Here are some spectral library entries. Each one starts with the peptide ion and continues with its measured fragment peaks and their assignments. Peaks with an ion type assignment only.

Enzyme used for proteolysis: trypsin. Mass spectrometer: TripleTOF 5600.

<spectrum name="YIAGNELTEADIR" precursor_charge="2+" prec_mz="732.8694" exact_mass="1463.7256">
<moz>1464.73 1188.58 249.16 288.20 1117.56 603.31 817.45 474.26 277.16 136.07 1060.51 1171.55 1099.53 1177.54</moz>
<intensity>999 822 709 579 236 171 171 168 135 101 101 101 73 67</intensity>
<ion>"p" "y_11" "a_2" "y_2" "y_10" "y_5" "y_7" "y_4" "b_2" "Imm-Y" "y_9" "y_11-NH3" "y_10-H2O" "b_11"</ion>
</spectrum>
Probability correct: 0.99

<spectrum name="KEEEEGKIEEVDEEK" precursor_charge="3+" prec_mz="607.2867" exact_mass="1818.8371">
<moz>1819.85 129.10 877.38 520.22 830.39 258.15 990.47 748.34 619.29 387.19 601.61 240.13 859.37 405.20 772.85 684.28 702.29 1562.70 645.27 276.15 369.18 846.37 708.33 837.37 241.12 588.29 473.19 925.45</moz>
<intensity>999 280 184 102 87 83 81 72 72 64 61 53 53 49 49 48 45 43 42 42 38 38 34 31 31 23 19 18</intensity>
<ion>"p" "y_1-H2O" "y_7" "y_4" "b_7" "b_2" "y_8" "y_6" "y_5" "b_3" "p-NH3^3+" "b_2-H2O" "y_7-H2O" "y_3" "b_13^2+" "b_6-H2O" "b_6" "y_13" "b_5" "y_2" "b_3-H2O" "y_14^2+" "b_12^2+" "b_14^2+" "b_2-NH3" "y_10^2+" "EEVD internal" "b_8-H2O"</ion>
</spectrum>
Probability correct: 0.99

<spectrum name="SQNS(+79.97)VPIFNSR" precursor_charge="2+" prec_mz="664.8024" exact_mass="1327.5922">
<moz>733.40 1328.60 498.23 216.10 1015.52 523.26 399.17 376.20 716.37 901.49 1113.49 636.35 120.08 175.12 245.13 262.15 615.82 656.29 367.20 715.38 708.36</moz>
<intensity>999 354 189 139 138 132 78 68 54 52 50 50 39 39 36 32 31 30 29 25 25</intensity>
<ion>"y_6" "p" "b_5-H3PO4" "b_2" "y_9-H3PO4" "y_4" "b_4-H3PO4" "y_3" "y_6-NH3" "y_8-H3PO4" "y_9" "y_5" "Imm-F" "y_1" "y_2-NH3" "y_2" "p-H3PO4^2+" "p-NH3^2+" "y_6^2+" "y_6-H2O" "b_7-H3PO4"</ion>
</spectrum>
Probability correct: 0.99

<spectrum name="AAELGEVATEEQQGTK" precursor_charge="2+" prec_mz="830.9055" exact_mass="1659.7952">
<moz>920.43 991.46 1276.61 1090.53 670.34 819.37 1219.59 272.12 690.34 561.30 305.18 442.23 821.88 822.40 741.38 571.27 433.24 973.45 385.21 902.41 652.34 971.46 543.28 1228.57 1356.62 1100.53 953.45 759.88 1258.59 231.10 143.08 1202.54</moz>
<intensity>999 995 795 686 444 389 318 316 306 268 250 239 231 196 185 176 159 157 139 139 129 129 111 111 110 110 108 102 83 74 55 55</intensity>
<ion>"y_8" "y_9" "y_12" "y_10" "b_7" "y_7" "y_11" "b_3" "y_6" "y_5" "y_3" "b_5" "p-H2O^2+" "p-NH3^2+" "b_8" "b_6" "y_4" "y_9-H2O" "b_4" "y_8-H2O" "b_7-H2O" "b_10" "a_6" "b_12" "b_13" "b_11" "b_10-H2O" "y_14^2+" "y_12-H2O" "TE internal" "b_2" "y_11-NH3"</ion>
</spectrum>
Probability correct: 0.99